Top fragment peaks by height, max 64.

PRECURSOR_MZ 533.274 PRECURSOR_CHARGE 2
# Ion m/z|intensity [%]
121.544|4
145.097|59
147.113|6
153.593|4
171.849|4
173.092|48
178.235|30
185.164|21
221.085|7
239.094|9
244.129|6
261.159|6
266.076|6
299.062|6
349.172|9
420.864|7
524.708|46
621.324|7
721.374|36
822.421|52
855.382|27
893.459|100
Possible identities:
1. TAATTSALSDK [0.99]
Matched intensity: 64% | Cleavages seen: 5 of 10 | Species: Trichoplusia ni | Observed mass: 1064.533 Da
Peak assignments: 145.097: a2 | 147.113: y1 | 173.092: b2 | 244.129: b3 | 349.172: y3 | 721.374: y7 | 822.421: y8 | 893.459: y9

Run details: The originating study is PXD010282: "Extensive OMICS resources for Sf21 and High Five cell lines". The study's record names Spodoptera frugiperda and Trichoplusia ni. Experimental condition: strain: High Five; material: cells; extract: tryptic peptides, high pH reversed-phase prefractionated; method: MaxQuant Andromeda peak list, HCD FTMS. Peptides were generated by digestion with trypsin. Multiply charged fragments may be listed at their singly charged m/z, since the data were charge-deconvoluted.